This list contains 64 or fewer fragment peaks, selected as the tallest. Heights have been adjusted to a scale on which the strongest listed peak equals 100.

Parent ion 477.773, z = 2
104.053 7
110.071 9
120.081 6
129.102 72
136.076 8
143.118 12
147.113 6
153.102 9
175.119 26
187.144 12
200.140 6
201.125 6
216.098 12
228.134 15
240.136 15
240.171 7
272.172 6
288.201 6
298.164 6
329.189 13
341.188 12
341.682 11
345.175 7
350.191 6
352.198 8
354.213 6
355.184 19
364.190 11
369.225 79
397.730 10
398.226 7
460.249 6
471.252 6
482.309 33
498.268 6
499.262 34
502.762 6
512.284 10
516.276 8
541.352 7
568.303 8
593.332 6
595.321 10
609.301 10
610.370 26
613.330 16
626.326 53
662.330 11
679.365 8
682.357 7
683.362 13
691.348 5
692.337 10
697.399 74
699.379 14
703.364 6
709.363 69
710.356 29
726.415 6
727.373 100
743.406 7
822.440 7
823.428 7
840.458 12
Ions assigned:
175.119 y1
272.172 y2
369.225 y3
482.309 y4
610.370 y5
697.399 y6
345.175 b4
352.198 y3-NH3
240.136 b3-H2O
568.303 b6-H2O
Sequence: GSISQIPPR (0.99)
Mods: none
Theoretical neutral mass: 953.5294 Da
Share of listed intensity explained: 26%
Backbone bonds with an ion: 6 of 8
Protein match: AMP-dependent synthetase and ligase (Amuc_1720, B2UMI2)
Location: 102-110
Taxon: Akkermansia muciniphila
Precursor neutral mass: 953.531 Da

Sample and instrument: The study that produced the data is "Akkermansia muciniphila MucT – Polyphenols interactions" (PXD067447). Sample species: Akkermansia muciniphila ATCC BAA-835. Recorded for this sample: strain: MucT (ATCC BAA-835); material: cells; medium: basal medium; treatment: vehicle control; time: 12 h. Proteins were digested with trypsin. Fragmentation: HCD; instrument: Orbitrap Exploris 480.